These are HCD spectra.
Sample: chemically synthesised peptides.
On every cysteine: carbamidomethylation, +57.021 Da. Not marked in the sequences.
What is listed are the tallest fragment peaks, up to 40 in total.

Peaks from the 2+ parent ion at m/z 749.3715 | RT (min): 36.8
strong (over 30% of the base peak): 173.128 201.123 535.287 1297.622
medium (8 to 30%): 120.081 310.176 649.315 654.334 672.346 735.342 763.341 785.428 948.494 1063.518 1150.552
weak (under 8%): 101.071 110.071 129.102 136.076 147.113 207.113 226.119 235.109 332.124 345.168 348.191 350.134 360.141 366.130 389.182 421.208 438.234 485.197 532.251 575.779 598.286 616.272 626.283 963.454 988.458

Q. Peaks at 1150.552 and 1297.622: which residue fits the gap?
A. Difference 147.070, in line with phenylalanine (F) (residue mass 147.068).

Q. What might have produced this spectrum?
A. TVFSDYLHPQYK
Confidence: 0.99

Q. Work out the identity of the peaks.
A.
| m/z | ion |
|---|---|
| 101.07 | immonium Q |
| 110.07 | immonium H |
| 120.08 | immonium F |
| 129.10 | y1-H2O+ |
| 136.08 | immonium Y |
| 147.11 | y1+ |
| 173.13 | a2+ |
| 201.12 | b2+ |
| 207.11 | int(FS-CO) |
| 226.12 | int(PQ) |
| 235.11 | int(FS) |
| 310.18 | y2+ |
| 332.12 | int(FSD-H2O) |
| 348.19 | b3+ |
| 350.13 | int(FSD) |
| 366.13 | int(SDY) |
| 389.18 | int(PQY) |
| 421.21 | y3-NH3+ |
| 438.23 | y3+ |
| 535.29 | y4+ |
| 575.78 | y9++ |
| 649.32 | y10++ |
| 672.35 | y5+ |
| 785.43 | y6+ |
| 948.49 | y7+ |
| 963.45 | b8+ |
| 1063.52 | y8+ |
| 1150.55 | y9+ |
| 1297.62 | y10+ |

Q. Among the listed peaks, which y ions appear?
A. y1, y2, y3, y4, y5, y6, y7, y8, y9 and y10.